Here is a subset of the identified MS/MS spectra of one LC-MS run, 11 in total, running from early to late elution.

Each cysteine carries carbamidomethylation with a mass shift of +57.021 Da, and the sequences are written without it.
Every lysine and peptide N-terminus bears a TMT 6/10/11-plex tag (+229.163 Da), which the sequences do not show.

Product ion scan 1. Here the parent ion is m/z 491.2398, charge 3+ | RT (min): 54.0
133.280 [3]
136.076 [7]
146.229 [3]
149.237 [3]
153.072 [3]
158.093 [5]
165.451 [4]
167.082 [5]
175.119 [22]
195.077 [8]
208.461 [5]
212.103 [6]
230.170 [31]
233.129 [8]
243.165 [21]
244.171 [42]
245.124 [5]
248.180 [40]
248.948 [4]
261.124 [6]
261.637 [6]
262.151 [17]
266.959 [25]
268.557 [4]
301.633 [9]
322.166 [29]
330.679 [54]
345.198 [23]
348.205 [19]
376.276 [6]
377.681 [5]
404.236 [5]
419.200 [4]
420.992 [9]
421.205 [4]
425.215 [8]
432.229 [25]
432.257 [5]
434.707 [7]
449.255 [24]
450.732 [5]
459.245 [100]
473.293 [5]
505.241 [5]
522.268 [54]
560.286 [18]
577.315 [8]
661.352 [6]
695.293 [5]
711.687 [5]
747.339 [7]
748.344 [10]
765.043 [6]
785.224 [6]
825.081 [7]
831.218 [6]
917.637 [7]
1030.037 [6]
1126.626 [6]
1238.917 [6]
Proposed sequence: DSQM[+15.9949]QNPYSR with an M+1 precursor
Conf.: high, 85%
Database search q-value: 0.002
Observed mass: 1470.698 Da (M+1 peak)
Fragment matches: 136.08 imm(Y) | 158.09 y1-NH3 | 175.12 y1 | 230.17 cleaved tag | 245.12 y2-NH3 | 261.64 y4(2+) | 262.15 y2 | 345.20 b1 | 404.24 a2 | 425.22 y3 | 432.23 b2 | 505.24 y4-NH3 | 522.27 y4 | 560.29 b3 | 747.34 y6-NH3 | 748.34 y6-NH3 13C

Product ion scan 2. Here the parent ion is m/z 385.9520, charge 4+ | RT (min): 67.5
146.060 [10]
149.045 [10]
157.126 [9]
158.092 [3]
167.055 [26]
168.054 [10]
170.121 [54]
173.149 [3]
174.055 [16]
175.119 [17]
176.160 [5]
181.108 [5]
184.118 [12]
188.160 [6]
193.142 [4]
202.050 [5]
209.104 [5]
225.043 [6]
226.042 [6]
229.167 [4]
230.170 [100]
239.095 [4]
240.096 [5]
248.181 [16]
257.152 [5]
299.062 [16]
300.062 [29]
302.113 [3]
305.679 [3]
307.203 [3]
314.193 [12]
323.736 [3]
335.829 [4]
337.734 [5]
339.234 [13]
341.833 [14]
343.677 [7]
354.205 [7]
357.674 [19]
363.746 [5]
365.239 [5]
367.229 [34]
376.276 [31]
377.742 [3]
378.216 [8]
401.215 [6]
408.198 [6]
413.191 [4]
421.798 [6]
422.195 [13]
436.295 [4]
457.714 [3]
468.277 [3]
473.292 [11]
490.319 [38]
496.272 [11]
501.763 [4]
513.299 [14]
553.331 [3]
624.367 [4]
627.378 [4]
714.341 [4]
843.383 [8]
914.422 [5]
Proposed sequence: HEW[+31.9898]EAHNK
Conf.: high, 90%
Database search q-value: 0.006
Observed mass: 1539.779 Da
Fragment matches: 184.12 b1(2+) | 230.17 cleaved tag | 305.68 y3-NH3(2+) | 314.19 y3(2+) | 339.23 a1 | 357.67 b3(2+) | 367.23 b1 | 376.28 y1 | 413.19 b4-H2O(2+) | 422.20 b4(2+) | 457.71 b5(2+) | 468.28 a2 | 473.29 y2-NH3 | 490.32 y2 | 496.27 b2 | 627.38 y3 | 714.34 b3 | 843.38 b4 | 914.42 b5

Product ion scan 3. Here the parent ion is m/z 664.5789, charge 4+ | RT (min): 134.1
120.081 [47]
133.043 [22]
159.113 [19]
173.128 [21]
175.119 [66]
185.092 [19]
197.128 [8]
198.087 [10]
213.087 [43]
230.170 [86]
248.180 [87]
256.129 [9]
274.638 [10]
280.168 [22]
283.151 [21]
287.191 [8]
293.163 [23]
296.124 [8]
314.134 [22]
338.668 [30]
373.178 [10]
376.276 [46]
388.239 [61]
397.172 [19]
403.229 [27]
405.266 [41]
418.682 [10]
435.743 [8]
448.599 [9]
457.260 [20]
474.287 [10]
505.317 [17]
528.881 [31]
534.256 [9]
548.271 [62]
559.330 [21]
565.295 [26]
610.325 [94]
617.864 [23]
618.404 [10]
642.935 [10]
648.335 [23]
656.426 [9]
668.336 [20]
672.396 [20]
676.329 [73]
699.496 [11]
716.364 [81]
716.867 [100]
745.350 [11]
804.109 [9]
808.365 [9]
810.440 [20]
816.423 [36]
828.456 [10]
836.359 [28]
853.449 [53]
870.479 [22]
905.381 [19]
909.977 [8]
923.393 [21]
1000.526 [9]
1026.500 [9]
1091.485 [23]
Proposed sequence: GTCQCSVSLPDTTFPVDRVER with an M+2 precursor
Conf.: very high, 99%
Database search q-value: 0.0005
Observed mass: 2654.286 Da (M+2 peak)
Fragment matches: 120.08 imm(F) | 133.04 imm(C(cam)) | 175.12 y1 | 185.09 int(PD-CO) | 197.13 int(PV) | 213.09 int(PD) | 230.17 cleaved tag | 280.17 y4(2+) | 287.19 b1 | 296.12 int(PDT-H2O) | 314.13 int(PDT) | 388.24 b2 | 403.23 y3 | 435.74 y7(2+) | 548.27 b3 | 559.33 y4 | 610.33 y10(2+) | 648.34 a4 | 676.33 b4 | 716.36 y12(2+) | 716.87 y12(2+) 13C | 808.37 a5 | 816.42 y14(2+) | 836.36 b5 | 853.45 y7-NH3 | 870.48 y7 | 905.38 b6-H2O | 923.39 b6 | 1000.53 y8-NH3 | 1091.49 b8-H2O

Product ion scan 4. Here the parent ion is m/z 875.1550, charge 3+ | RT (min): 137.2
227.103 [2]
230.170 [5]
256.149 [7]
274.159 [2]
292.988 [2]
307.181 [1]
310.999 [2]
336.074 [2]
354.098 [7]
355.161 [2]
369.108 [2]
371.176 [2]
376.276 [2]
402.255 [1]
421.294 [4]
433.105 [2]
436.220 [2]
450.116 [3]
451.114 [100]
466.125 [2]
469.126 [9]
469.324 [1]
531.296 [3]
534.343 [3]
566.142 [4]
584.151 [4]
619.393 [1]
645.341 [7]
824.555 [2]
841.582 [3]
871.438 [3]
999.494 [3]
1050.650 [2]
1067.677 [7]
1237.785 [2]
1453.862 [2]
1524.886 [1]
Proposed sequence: ATENPEQVASEGLPEPVLRK with an M+1 precursor
Conf.: very high, 99%
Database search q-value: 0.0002
Observed mass: 2622.443 Da (M+1 peak)
Fragment matches: 230.17 cleaved tag | 355.16 int(PEQ) | 376.28 y1 | 402.26 b2 | 421.29 y5(2+) | 531.30 b3 | 534.34 y7(2+) | 619.39 y9(2+) | 645.34 b4 | 824.56 y5-NH3 | 841.58 y5 | 871.44 b6 | 999.49 b7 | 1050.65 y7-NH3 | 1067.68 y7 | 1237.79 y9 | 1453.86 y11 | 1524.89 y12

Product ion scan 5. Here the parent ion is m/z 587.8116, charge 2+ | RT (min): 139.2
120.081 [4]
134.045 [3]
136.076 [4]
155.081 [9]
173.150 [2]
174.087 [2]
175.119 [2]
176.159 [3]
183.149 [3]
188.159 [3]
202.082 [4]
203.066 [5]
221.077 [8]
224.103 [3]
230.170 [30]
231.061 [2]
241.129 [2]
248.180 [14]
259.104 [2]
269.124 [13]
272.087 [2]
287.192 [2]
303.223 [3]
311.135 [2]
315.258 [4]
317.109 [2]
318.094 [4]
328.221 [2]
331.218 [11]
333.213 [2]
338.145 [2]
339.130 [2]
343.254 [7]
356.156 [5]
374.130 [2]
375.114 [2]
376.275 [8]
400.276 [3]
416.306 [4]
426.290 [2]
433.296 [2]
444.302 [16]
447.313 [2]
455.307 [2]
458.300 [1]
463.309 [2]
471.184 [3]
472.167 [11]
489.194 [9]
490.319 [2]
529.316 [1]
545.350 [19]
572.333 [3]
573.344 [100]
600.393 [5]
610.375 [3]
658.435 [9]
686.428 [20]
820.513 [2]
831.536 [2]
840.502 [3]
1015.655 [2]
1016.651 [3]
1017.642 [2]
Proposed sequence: TLEIPGNSD
Conf.: very high, 99%
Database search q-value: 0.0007
Observed mass: 1173.609 Da
Fragment matches: 134.05 y1 | 155.08 int(PG) | 174.09 int(NS-CO) | 202.08 int(NS) | 203.07 y2-H2O | 221.08 y2 | 230.17 cleaved tag | 259.10 int(GNS) | 269.12 int(PGN) | 303.22 a1 | 317.11 y3-H2O | 318.09 y3-NH3 | 331.22 b1 | 356.16 int(PGNS) | 374.13 y4-H2O | 375.11 y4-NH3 | 416.31 a2 | 426.29 b2-H2O | 444.30 b2 | 471.18 y5-H2O | 472.17 y5-NH3 | 489.19 y5 | 545.35 a3 | 573.34 b3 | 658.44 a4 | 686.43 b4 | 840.50 b6

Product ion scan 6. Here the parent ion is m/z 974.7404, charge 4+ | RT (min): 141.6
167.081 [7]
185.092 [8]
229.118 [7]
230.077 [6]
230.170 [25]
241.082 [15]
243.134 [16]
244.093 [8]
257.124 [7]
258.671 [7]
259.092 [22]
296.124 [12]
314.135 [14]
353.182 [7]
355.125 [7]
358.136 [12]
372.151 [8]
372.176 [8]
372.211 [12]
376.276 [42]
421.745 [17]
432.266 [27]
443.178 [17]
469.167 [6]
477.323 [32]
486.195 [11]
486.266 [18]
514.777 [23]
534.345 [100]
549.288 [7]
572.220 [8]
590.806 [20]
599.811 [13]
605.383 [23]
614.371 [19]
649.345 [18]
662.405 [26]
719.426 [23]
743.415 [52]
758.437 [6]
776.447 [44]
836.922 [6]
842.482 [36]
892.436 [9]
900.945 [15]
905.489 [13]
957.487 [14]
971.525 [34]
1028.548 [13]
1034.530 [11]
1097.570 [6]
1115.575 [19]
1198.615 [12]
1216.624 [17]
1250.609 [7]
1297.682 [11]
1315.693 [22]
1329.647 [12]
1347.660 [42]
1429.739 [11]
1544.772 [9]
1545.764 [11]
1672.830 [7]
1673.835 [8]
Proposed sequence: TM[+15.9949]TVEVEGSTVNDQQLEEVVLPSEEEGGGAGTK with an M+2 precursor
Conf.: high, 85%
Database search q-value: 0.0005
Observed mass: 3894.932 Da (M+2 peak)
Fragment matches: 230.17 cleaved tag | 244.09 int(EGG) | 258.67 y3-H2O(2+) | 296.12 int(PSE-H2O) | 314.14 int(PSE) | 358.14 int(NDQ) | 372.15 int(DQQ) | 372.18 int(LEE) | 376.28 y1 | 443.18 int(PSEE) | 477.32 y2 | 486.20 int(NDQQ) | 534.35 y3 | 572.22 int(PSEEE) | 605.38 y4 | 614.37 b4-CH4SO | 662.41 y5 | 719.43 y6 | 743.42 b5-CH4SO | 758.44 y7-H2O | 776.45 y7 | 842.48 b6-CH4SO | 905.49 y8 | 971.53 b7-CH4SO | 1028.55 b8-CH4SO | 1034.53 y9 | 1115.58 b9-CH4SO | 1216.62 b10-CH4SO | 1250.61 y11 | 1315.69 b11-CH4SO | 1329.65 y12-H2O | 1347.66 y12 | 1429.74 b12-CH4SO | 1544.77 b13-CH4SO | 1545.76 b13-CH4SO 13C | 1672.83 b14-CH4SO | 1673.84 b14-CH4SO 13C

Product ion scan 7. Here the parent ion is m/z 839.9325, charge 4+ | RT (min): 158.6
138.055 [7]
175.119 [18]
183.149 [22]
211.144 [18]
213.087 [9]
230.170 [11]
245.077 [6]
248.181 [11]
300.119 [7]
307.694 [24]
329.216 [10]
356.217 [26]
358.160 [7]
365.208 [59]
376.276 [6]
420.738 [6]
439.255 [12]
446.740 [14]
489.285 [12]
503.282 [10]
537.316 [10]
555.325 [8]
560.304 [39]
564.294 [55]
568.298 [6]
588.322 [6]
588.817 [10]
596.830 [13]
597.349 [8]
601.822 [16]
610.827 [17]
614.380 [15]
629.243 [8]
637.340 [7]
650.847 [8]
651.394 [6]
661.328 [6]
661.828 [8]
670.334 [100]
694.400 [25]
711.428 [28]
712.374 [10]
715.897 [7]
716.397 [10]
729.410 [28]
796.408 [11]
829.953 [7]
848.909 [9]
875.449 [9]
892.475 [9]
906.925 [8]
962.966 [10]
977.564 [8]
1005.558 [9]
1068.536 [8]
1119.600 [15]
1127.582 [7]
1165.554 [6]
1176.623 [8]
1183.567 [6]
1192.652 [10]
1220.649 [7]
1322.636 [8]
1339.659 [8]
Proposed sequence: RLDDYLNTPLLDEIDPDSAEEPPVSRR with an M+2 precursor
Conf.: very high, 99%
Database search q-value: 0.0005
Observed mass: 3355.701 Da (M+2 peak)
Fragment matches: 175.12 y1 | 183.15 int(PL-CO) | 211.14 int(PL) | 213.09 int(DP) | 230.17 cleaved tag | 245.08 int(DE) | 300.12 int(PDS) | 307.69 b3(2+) | 356.22 y6(2+) | 358.16 int(LDE) | 365.21 b4(2+) | 420.74 y7(2+) | 439.26 int(PLLD) | 446.74 b5(2+) | 503.28 b6(2+) | 537.32 int(PPVSR) | 560.30 b7(2+) | 564.29 y10(2+) | 568.30 int(PLLDE) | 601.82 b8-H2O(2+) | 610.83 b8(2+) | 614.38 b3 | 629.24 int(PDSAEE) | 650.85 b9-NH3(2+) | 661.33 y12-H2O(2+) | 661.83 y12-H2O(2+) 13C | 670.33 y12(2+) | 694.40 y6-NH3 | 711.43 y6 | 715.90 b10(2+) | 716.40 b10(2+) 13C | 729.41 b4 | 829.95 b12(2+) | 848.91 y15(2+) | 875.45 b5-NH3 | 892.48 b5 | 962.97 y17(2+) | 977.56 a6 | 1005.56 b6 | 1119.60 b7 | 1127.58 y10 | 1192.65 a8 | 1220.65 b8 | 1322.64 b21(2+) | 1339.66 y12

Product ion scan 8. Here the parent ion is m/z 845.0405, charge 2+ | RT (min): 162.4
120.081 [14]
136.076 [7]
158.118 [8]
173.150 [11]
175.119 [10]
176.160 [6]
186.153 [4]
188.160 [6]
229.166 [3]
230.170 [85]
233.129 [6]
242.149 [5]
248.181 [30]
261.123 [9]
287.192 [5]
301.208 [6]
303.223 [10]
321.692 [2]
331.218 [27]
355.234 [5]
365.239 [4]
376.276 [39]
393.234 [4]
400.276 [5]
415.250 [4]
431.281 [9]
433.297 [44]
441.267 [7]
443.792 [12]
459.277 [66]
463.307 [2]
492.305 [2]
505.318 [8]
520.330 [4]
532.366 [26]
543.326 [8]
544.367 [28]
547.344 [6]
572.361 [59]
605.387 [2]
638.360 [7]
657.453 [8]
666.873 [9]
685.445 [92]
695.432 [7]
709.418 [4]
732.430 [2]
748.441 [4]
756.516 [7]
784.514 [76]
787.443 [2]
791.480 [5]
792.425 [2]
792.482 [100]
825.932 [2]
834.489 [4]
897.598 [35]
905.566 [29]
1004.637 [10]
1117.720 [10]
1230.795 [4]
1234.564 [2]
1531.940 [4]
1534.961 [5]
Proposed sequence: TQILVLPYVGK
Conf.: very high, 99%
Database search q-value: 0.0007
Observed mass: 1688.066 Da
Fragment matches: 136.08 imm(Y) | 230.17 cleaved tag | 233.13 int(PY-CO) | 242.15 int(QI) | 261.12 int(PY) | 303.22 a1 | 331.22 b1 | 355.23 int(QIL) | 376.28 y1 | 431.28 a2 | 433.30 y2 | 441.27 b2-H2O | 459.28 b2 | 532.37 y3 | 544.37 a3 | 572.36 b3 | 657.45 a4 | 685.45 b4 | 695.43 y4 | 756.52 a5 | 784.51 b5 | 792.48 y5 | 897.60 b6 | 905.57 y6 | 1004.64 y7 | 1117.72 y8 | 1230.80 y9

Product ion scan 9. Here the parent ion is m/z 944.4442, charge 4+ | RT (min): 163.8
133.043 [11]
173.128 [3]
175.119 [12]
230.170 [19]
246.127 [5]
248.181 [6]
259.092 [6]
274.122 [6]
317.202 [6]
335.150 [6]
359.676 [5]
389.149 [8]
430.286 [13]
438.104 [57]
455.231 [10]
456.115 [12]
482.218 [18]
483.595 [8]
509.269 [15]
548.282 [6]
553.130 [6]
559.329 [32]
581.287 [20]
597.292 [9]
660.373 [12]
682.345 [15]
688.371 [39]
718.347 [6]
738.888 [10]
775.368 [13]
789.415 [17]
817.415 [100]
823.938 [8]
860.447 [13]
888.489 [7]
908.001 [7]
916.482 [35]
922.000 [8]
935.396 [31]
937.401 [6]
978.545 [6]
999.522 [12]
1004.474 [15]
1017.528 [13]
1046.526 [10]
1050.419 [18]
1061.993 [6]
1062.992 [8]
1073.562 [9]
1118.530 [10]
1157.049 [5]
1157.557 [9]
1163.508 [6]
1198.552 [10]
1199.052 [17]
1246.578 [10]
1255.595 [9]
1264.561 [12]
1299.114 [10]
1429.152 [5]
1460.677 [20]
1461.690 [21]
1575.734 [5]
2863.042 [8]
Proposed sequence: SLEEEVTCSICLDYLRDPVTIDCGHVFCR with an M+2 precursor
Conf.: very high, 99%
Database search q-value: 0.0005
Observed mass: 3773.748 Da (M+2 peak)
Fragment matches: 133.04 imm(C(cam)) | 175.12 y1 | 230.17 cleaved tag | 246.13 int(IC-CO) | 259.09 int(EE) | 274.12 int(IC) | 317.20 b1 | 335.15 y2 | 359.68 y5(2+) | 389.15 int(CLD) | 430.29 b2 | 482.22 y3 | 548.28 int(DYLR) | 559.33 b3 | 581.29 y4 | 660.37 a4 | 688.37 b4 | 718.35 y5 | 775.37 y6 | 789.42 a5 | 817.42 b5 | 888.49 a6 | 916.48 b6 | 935.40 y7 | 999.52 b7-H2O | 1004.47 y16(2+) | 1017.53 b7 | 1050.42 y8 | 1061.99 y17(2+) | 1118.53 y18(2+) | 1157.05 b17(2+) | 1157.56 b17(2+) 13C | 1163.51 y9 | 1198.55 y19(2+) | 1199.05 y19(2+) 13C | 1246.58 b9-H2O | 1264.56 y10 | 1429.15 y23(2+) | 1460.68 y12 | 1461.69 y12 13C

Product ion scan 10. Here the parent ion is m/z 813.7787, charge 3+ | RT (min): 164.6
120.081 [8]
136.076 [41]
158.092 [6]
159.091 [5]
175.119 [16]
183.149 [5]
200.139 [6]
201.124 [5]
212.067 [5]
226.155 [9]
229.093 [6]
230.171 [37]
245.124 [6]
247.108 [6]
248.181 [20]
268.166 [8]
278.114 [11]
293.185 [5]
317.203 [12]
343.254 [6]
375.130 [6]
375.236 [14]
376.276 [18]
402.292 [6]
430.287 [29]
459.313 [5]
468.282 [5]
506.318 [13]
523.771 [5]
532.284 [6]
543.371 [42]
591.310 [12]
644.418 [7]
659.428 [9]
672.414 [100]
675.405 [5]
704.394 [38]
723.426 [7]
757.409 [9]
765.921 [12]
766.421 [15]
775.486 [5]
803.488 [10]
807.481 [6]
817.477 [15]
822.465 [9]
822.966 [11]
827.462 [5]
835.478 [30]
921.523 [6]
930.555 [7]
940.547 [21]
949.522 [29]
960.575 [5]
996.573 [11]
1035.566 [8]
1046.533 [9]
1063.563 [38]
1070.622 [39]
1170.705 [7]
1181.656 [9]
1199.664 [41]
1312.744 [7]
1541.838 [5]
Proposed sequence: SLLEYNNIEGM[+15.9949]ILLSELSR
Conf.: high, 90%
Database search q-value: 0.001
Observed mass: 2438.314 Da
Fragment matches: 136.08 imm(Y) | 158.09 y1-NH3 | 175.12 y1 | 201.12 int(LS) | 229.09 int(NN) | 230.17 cleaved tag | 245.12 y2-NH3 | 278.11 int(YN) | 317.20 b1 | 375.24 y3 | 402.29 a2 | 430.29 b2 | 543.37 b3 | 591.31 y5 | 644.42 a4 | 672.41 b4 | 704.39 y6 | 807.48 a5 | 817.48 y7 | 835.48 b5 | 921.52 a6 | 930.56 y8 | 949.52 b6 | 1035.57 a7 | 1046.53 b7-NH3 | 1063.56 b7 | 1070.62 y10-CH4SO | 1199.66 y11-CH4SO | 1312.74 y12-CH4SO

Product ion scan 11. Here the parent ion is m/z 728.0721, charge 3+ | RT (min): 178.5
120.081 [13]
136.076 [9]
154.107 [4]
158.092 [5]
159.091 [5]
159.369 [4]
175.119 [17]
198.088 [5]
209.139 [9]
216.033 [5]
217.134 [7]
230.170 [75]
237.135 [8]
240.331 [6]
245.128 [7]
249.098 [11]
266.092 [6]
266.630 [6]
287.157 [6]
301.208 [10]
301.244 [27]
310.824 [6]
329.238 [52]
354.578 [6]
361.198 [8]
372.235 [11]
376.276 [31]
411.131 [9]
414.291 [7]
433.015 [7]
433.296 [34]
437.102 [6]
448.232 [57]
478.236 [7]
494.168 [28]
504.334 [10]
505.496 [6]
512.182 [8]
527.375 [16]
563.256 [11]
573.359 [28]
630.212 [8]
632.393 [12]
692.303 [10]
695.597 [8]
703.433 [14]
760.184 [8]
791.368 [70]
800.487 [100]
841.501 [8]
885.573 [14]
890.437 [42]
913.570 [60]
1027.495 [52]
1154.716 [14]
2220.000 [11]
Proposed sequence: VPFLGGLIQHVVEDSWR with an M+1 precursor
Conf.: very high, 99%
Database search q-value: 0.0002
Observed mass: 2181.194 Da (M+1 peak)
Fragment matches: 120.08 imm(F) | 158.09 y1-NH3 | 159.09 imm(W) | 175.12 y1 | 209.14 int(HV-CO) | 217.13 int(PF-CO) | 230.17 cleaved tag | 237.14 int(HV) | 245.13 int(PF) | 301.24 a1 | 329.24 b1 | 361.20 y2 | 448.23 y3 | 563.26 y4 | 573.36 b3 | 692.30 y5 | 791.37 y6 | 800.49 b6 | 885.57 a7 | 890.44 y7 | 913.57 b7 | 1027.50 y8 | 1154.72 b9

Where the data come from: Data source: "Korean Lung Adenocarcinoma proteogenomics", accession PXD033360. The specimen is from Homo sapiens. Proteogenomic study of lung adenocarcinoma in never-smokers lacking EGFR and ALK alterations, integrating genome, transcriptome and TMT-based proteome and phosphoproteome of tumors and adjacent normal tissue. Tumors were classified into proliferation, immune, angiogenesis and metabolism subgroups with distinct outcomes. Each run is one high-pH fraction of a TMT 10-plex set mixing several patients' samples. Peptides were produced with trypsin as the protease. Fragment spectra were generated by HCD and measured on Q Exactive.